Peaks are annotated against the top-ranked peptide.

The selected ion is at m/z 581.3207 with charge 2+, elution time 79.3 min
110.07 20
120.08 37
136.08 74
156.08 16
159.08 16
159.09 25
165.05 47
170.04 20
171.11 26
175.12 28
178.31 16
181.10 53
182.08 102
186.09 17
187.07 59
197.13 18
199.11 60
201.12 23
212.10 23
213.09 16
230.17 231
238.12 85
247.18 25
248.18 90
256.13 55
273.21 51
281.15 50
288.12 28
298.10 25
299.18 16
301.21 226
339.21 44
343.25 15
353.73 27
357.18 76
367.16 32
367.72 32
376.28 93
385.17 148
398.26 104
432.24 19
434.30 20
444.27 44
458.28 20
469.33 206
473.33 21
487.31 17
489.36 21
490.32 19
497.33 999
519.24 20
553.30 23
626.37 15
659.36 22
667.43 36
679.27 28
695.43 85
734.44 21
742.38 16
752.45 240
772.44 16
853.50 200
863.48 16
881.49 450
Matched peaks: 136.08 imm. Y | 159.08 internal TG | 171.11 internal PT-CO | 181.10 internal PT-H2O | 182.08 y1 | 187.07 internal GE | 197.13 internal PV | 199.11 internal PT | 230.17 cleaved tag | 238.12 internal PTG-H2O | 256.13 internal PTG | 273.21 a1 | 281.15 y2 | 288.12 internal TGE | 301.21 b1 | 385.17 internal PTGE | 398.26 b2 | 469.33 a3 | 497.33 b3 | 667.43 a5 | 695.43 b5 | 734.44 b6-H2O | 752.45 b6 | 853.50 a7 | 863.48 b7-H2O | 881.49 b7
Peptide: [TMT6plex]-APVPTGEVY, probability 99%
Share of listed intensity explained: 77%; Bond coverage: 7 of 8; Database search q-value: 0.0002; Protein match: Calnexin (Canx, P35564); Position in protein: 63-71; Taxon: Mus musculus; Precursor neutral mass: 1160.627 Da; Peptide ends: one end was not made by the enzyme

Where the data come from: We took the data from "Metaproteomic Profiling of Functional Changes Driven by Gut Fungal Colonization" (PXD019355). Material from Mus musculus was analysed. Recorded for this sample: material: jejunal tissue. Proteolysis was carried out with trypsin. Mass spectrometer: Orbitrap Fusion Lumos. Fragmentation method: HCD.